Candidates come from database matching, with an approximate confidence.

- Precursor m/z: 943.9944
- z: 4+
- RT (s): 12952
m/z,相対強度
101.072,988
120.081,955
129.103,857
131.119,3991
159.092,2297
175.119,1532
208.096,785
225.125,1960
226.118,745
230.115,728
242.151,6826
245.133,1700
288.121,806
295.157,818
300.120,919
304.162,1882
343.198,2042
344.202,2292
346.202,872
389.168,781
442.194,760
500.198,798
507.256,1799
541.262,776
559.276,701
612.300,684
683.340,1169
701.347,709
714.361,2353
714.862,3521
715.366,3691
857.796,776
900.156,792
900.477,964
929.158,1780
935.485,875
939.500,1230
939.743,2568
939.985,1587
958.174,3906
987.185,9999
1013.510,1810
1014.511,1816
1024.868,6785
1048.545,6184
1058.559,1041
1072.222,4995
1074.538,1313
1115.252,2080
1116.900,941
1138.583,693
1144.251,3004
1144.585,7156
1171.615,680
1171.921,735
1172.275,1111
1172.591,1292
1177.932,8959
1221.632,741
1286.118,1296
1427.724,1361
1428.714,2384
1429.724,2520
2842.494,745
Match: LQTSEAALSSSQAEVASLRQETVAQAALLTEREER (confidence 90%)
PTMs: none; Mass error: +6.5 ppm; Bond coverage: 14 of 34; Order taken from the database: L1-Q2, Q12-T22, V23-E31, R32-E33
Ion assignments: 175.119 -> y1, 304.162 -> y2, 295.157 -> y4²⁺, 900.156 -> y24³⁺, 929.158 -> y25³⁺, 958.174 -> y26³⁺, 987.185 -> y27³⁺, 1024.868 -> y28³⁺, 1048.545 -> y29³⁺, 1072.222 -> y30³⁺, 1115.252 -> y31³⁺, 1144.251 -> y32³⁺, 1177.932 -> y33³⁺, 242.151 -> b2, 343.198 -> b3, 559.276 -> b5, 701.347 -> b7, 1144.585 -> b22²⁺, 208.096 -> y3-H2O²⁺, 1427.724 -> y26-H2O²⁺, 225.125 -> b2-NH3, 541.262 -> b5-H2O, 612.300 -> b6-H2O, 683.340 -> b7-H2O, 939.500 -> precursor-H2O⁴⁺, 939.743 -> precursor-NH3⁴⁺, 230.115 -> int. QT, 288.121 -> int. SEA, 389.168 -> int. TSEA, 101.072 -> Imm-Q

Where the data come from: In terms of species, the sample is from Homo sapiens. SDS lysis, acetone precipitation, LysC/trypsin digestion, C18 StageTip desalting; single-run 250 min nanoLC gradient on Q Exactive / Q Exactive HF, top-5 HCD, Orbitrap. Recorded for this sample: material: cell line; strain: A2780. Proteins were subjected to digestion with trypsin. The method of fragmentation was HCD.